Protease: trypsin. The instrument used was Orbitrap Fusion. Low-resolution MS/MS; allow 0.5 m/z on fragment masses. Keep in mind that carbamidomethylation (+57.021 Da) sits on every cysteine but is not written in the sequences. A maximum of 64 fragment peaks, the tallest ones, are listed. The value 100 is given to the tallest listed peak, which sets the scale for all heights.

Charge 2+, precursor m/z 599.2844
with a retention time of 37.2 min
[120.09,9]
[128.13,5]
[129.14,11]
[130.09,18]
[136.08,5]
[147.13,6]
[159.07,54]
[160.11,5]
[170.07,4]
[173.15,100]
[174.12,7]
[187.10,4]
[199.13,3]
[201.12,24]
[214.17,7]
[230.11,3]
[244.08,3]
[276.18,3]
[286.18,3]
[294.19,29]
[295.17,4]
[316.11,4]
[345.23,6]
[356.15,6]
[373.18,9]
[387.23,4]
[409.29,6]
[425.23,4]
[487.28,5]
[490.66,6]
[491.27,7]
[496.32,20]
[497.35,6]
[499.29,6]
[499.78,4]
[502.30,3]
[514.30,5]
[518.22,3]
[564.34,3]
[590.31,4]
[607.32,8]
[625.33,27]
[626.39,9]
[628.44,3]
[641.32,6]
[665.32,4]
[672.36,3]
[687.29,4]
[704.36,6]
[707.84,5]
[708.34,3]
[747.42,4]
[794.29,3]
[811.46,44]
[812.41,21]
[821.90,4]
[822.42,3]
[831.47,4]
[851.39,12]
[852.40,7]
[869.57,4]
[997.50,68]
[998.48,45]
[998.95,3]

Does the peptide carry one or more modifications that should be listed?
Negative.

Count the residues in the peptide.
A total of 9 residues.

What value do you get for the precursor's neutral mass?
With 1.00728 as the proton mass, (m/z − 1.00728) × 2 = 1196.554 Da.

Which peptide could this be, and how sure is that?
1. TVWWESDFK | 99%

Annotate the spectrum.
y1 147.13; y2 294.19; y3 409.29; y4 496.32; y5 625.33; y6 811.46; y7 997.50; y7++ 499.29; b2 201.12; b3 387.23; y1-H2O 129.14; y1-NH3 130.09; y2-H2O 276.18; y5-H2O 607.32; a2 173.15; imm. F 120.09; imm. W 159.07; y4 iso1 497.35; y5 iso1 626.39; y6 iso1 812.41; y7 iso1 998.48

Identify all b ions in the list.
b2 and b3.

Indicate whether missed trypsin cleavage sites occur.
No site was missed.

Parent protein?
Cupin 2 conserved barrel domain protein (Nmar_1022, A9A3I6), residues 136 to 144.